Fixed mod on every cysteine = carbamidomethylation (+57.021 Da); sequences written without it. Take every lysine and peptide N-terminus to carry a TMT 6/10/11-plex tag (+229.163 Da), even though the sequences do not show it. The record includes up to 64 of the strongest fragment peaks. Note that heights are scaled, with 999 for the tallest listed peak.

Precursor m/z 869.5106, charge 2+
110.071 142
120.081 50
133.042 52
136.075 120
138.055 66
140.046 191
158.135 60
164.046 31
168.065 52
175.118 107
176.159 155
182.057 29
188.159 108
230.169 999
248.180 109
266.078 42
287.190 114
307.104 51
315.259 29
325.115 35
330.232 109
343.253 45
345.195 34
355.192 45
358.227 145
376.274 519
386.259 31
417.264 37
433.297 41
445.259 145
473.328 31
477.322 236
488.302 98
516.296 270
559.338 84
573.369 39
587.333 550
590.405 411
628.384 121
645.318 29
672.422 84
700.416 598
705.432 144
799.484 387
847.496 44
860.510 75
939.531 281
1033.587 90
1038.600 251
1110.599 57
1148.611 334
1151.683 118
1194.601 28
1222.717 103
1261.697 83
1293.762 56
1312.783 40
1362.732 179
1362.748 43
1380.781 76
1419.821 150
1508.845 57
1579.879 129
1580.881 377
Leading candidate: GASAAIVAYDITK (near certain, 99%)
Formula: C73[13C]8H134N16[15N]2O23; Mass error: -0.7 ppm; Matched intensity: 70%; Cleavages seen: 11 of 12; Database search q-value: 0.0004; Source protein: Ras-related protein Rab-20 (NEMVEDRAFT_v1g228748, A7RU11); Residues: 79-91; Observed mass: 1737.007 Da; Residues the ladder does not order: A8-Y9
Identified fragments:
110.071 142 ?
120.081 50 ?
133.042 52 ?
136.075 120 immonium Y
138.055 66 ?
140.046 191 ?
158.135 60 ?
164.046 31 ?
168.065 52 ?
175.118 107 ?
176.159 155 ?
182.057 29 ?
188.159 108 ?
230.169 999 tag ion
248.180 109 ?
266.078 42 ?
287.190 114 b1
307.104 51 ?
315.259 29 ?
325.115 35 ?
330.232 109 a2
343.253 45 ?
345.195 34 ?
355.192 45 ?
358.227 145 b2
376.274 519 y1
386.259 31 ?
417.264 37 a3
433.297 41 ?
445.259 145 b3
473.328 31 ?
477.322 236 y2
488.302 98 a4
516.296 270 b4
559.338 84 a5
573.369 39 ?
587.333 550 b5
590.405 411 y3
628.384 121 ?
645.318 29 ?
672.422 84 a6
700.416 598 b6
705.432 144 y4
799.484 387 b7
847.496 44 ?
860.510 75 parent-H2O^2
939.531 281 y6
1033.587 90 b9
1038.600 251 y7
1110.599 57 ?
1148.611 334 b10
1151.683 118 y8
1194.601 28 ?
1222.717 103 y9
1261.697 83 b11
1293.762 56 y10
1312.783 40 ?
1362.732 179 ?
1362.748 43 b12
1380.781 76 y11
1419.821 150 ?
1508.845 57 ?
1579.879 129 ?
1580.881 377 ?

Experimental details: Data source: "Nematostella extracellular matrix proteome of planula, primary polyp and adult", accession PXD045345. The analysed material came from Nematostella vectensis. Sample conditions: material: decellularized mesoglea (extracellular matrix). The protease here was trypsin. The mass spectrometer was Q Exactive.